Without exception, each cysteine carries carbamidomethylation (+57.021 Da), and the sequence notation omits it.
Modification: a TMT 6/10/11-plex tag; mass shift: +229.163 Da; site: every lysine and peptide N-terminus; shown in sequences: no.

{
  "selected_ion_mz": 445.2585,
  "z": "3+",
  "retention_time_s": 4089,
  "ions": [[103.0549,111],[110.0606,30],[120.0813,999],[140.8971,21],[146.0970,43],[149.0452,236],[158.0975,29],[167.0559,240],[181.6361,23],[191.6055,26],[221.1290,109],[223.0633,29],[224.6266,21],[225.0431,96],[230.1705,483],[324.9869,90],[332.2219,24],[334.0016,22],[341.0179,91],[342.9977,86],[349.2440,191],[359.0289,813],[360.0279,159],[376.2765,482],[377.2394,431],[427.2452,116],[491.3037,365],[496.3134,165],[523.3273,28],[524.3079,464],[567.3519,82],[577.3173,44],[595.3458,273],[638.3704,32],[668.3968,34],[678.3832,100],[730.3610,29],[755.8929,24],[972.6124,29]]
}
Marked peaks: y(1) (376.2765), y(2) (491.3037), y(3) (638.3704), b(1) (377.2394), b(2) (524.3079), b(3) (595.3458), b(4)-H2O (678.3832), a(1) (349.2440), a(2) (496.3134), a(3) (567.3519), Imm-F (120.0813), tag ion (230.1705)
Candidate: FFATFDK
Probability correct: 99%
Modifications: only the fixed ones; Calculated monoisotopic mass: 1332.7484 Da; Mass error: +4.0 ppm; From protein: Calsequestrin-2 (Casq2, O09161); Protein positions: 195-201; Measured neutral mass: 1332.754 Da; Residues the ladder does not order: none

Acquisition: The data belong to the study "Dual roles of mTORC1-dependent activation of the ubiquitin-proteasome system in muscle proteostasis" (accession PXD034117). The material is from Mus musculus. Conditions of this sample: material: skeletal muscle. Digestion of the proteins employed trypsin. The instrument in this experiment was Q Exactive HF.